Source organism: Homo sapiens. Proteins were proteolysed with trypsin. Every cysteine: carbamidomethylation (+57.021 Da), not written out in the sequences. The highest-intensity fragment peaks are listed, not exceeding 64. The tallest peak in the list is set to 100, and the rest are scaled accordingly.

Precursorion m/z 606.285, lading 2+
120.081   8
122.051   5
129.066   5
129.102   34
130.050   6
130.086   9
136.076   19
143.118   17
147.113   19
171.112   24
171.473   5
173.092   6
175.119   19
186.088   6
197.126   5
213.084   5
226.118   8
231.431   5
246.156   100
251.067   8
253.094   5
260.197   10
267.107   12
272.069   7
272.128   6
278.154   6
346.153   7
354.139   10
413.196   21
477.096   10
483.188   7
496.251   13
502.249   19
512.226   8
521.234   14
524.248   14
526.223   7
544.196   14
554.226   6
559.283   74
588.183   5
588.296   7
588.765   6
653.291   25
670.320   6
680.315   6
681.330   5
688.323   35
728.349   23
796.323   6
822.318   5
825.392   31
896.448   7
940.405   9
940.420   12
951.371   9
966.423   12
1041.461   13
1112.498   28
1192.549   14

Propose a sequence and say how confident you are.
VATDHEPTDAR (almost certain)

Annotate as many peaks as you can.
143.118 [a2], 171.112 [b2], 173.092 [int(AT)], 175.119 [y1], 246.156 [y2], 253.094 [int(DH)], 267.107 [int(HE)], 354.139 [int(TDH)], 413.196 [y7^2], 496.251 [a5], 512.226 [y9-H2O^2], 521.234 [y9^2], 524.248 [b5], 559.283 [y5], 653.291 [b6], 670.320 [y6-H2O], 688.323 [y6], 825.392 [y7], 940.405 [y8], 966.423 [b9], 1041.461 [y9], 1112.498 [y10]